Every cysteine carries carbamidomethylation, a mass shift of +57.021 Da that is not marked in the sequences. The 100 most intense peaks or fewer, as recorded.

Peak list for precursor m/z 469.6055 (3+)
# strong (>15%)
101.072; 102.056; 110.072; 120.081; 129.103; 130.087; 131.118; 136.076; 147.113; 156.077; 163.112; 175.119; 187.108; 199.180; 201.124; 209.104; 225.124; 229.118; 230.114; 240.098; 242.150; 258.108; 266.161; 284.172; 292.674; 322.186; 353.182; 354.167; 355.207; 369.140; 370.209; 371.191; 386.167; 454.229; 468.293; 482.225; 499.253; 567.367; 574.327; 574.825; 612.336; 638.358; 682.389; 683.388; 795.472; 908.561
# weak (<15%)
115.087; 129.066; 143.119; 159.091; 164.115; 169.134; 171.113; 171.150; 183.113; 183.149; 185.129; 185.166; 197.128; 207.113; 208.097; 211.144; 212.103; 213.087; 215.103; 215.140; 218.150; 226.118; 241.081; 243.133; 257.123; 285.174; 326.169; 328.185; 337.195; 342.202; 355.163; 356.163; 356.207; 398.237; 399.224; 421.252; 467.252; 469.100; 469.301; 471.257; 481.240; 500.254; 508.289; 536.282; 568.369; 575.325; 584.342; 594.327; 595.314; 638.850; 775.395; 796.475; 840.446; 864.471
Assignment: LQQEILDVLAHK
Posterior probability: 0.98
Modifications: none
Formula: C63H107N17O19
Mass error: +1.2 ppm
Intensity explained: 70%
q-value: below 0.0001
Protein match: ATP-dependent metalloprotease, FtsH family (MXAN_2898, Q1D8B4)
Location: 261-272
Residues whose order the peaks leave open: L1-Q2, V8-L9
Explained peaks:
ion	m/z
imm(Q)	101.072
imm(E)	102.056
imm(H)	110.072
y1-H2O	129.103
y1-NH3	130.087
y1	147.113
int LA	185.129
int DV-CO	187.108
int LD-CO	201.124
int AH	209.104
int DV	215.103
int EI-CO	215.140
b2-NH3	225.124
int LD	229.118
int QE-CO	230.114
int QE-H2O	240.098
b2	242.150
int EI	243.133
int QQ	257.123
int QE	258.108
y2-H2O	266.161
y2	284.172
y2 13C	285.174
int LAH	322.186
int LDV	328.185
int ILD	342.202
b3-NH3	353.182
y3	355.207
b3	370.209
int QEI	371.191
int QQE	386.167
y7++	398.237
int DVLA	399.224
a4	471.257
b4-H2O	481.240
b4-NH3	482.225
b4	499.253
b4 13C	500.254
y5	567.367
y5 13C	568.369
y10-H2O++	574.327
y10-H2O++ 13C	574.825
y10-H2O++ 13C2	575.325
a5	584.342
b5-H2O	594.327
b5-NH3	595.314
b5	612.336
y11-H2O++	638.358
y11-NH3++	638.850
y6	682.389
y6 13C	683.388
y7	795.472
y7 13C	796.475
b7	840.446
y8	908.561

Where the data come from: The sample derives from Myxococcus xanthus DK 1622. Proteins were digested with trypsin. Instrument used: Q Exactive.